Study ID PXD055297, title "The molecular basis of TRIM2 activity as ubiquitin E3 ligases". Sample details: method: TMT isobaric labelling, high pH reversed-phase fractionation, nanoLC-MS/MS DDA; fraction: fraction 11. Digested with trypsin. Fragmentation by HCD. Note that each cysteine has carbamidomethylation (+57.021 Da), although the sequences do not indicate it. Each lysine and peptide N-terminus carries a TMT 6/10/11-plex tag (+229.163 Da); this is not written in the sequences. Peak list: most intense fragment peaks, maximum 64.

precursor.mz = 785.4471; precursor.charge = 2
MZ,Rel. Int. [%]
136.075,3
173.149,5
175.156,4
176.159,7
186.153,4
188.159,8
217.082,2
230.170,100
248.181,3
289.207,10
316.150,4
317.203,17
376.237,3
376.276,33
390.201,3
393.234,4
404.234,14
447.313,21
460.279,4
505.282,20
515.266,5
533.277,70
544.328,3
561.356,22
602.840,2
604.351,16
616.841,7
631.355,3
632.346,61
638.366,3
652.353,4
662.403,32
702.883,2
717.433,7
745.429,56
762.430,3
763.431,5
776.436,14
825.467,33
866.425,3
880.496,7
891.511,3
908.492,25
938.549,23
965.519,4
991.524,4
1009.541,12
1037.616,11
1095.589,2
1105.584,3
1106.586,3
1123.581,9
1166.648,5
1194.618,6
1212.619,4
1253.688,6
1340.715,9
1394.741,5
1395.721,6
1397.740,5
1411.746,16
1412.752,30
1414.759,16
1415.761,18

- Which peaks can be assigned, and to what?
  230.170 = cleaved tag, 533.277 = b3, 632.346 = b4, 745.429 = b5, 825.467 = y5, 376.276 = y1, 662.403 = y4, 908.492 = b6, 938.549 = y6, 561.356 = y3, 447.313 = y2, 505.282 = a3, 317.203 = b1, 604.351 = a4, 776.436 = parent-H2O²⁺, 404.234 = b2, 1009.541 = b7, 1037.616 = y7, 289.207 = a1, 1123.581 = b8, 717.433 = a5, 880.496 = a6, 1194.618 = b9, 1253.688 = y9, 515.266 = b3-H2O, 316.150 = int. SEV, 991.524 = b7-H2O, 376.237 = a2, 544.328 = y3-NH3, 136.075 = Y immonium, 1095.589 = a8, 217.082 = int. SE

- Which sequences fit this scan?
  SSEVLYTNAK
Reliability: 99%

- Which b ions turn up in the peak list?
  b1, b2, b3, b4, b5, b6, b7, b8 and b9.